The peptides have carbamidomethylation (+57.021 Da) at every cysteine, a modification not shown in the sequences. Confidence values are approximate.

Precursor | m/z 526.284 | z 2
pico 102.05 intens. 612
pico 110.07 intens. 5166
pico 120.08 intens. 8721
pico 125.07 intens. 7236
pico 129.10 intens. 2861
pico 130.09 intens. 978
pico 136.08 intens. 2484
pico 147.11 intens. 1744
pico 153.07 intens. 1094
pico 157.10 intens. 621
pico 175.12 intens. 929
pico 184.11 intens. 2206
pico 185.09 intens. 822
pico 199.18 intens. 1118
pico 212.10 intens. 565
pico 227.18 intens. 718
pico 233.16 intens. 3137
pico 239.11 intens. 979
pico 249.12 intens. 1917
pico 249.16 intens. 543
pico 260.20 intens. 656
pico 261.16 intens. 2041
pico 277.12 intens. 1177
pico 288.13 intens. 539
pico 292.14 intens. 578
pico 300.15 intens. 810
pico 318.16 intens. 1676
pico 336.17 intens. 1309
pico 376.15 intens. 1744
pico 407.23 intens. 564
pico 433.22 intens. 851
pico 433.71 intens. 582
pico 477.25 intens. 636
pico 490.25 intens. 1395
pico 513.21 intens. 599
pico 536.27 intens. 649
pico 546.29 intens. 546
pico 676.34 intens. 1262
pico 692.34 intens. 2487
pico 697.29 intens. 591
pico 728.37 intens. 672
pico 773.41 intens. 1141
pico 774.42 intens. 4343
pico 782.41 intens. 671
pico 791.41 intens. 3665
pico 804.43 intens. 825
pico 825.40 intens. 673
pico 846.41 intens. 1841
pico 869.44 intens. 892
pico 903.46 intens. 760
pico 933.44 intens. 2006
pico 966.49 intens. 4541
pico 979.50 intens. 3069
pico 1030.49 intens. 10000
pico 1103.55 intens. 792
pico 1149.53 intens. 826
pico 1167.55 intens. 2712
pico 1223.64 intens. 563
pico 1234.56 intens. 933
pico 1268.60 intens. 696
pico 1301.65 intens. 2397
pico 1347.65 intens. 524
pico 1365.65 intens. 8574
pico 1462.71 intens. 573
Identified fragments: 147.11 [y1 +K], 260.20 [y2 +I], 477.25 [y4 +GC], 692.34 [y6 +SQ], 791.41 [y7 +V], 261.16 [b2 +FL], 129.10 [y1-18], 130.09 [y1-17], 233.16 [a2], 120.08 [imm F]
Proposed peptide: FLVSQGCIK
Certainty: probable, 85%
Other contenders: none found
Mods: only the fixed ones; Formula: C47H78N12O13S; Calculated monoisotopic mass: 1050.5532 Da; Cleavages seen: 5 of 8; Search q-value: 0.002; Order taken from the database: F1-L2, S4-Q5, G6-C7

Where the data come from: Organism(s): Nicotiana benthamiana. The peptides come from proteins digested with trypsin. These are deconvoluted peaks, so an ion of higher charge, the precursor included, can appear at its 1+ m/z.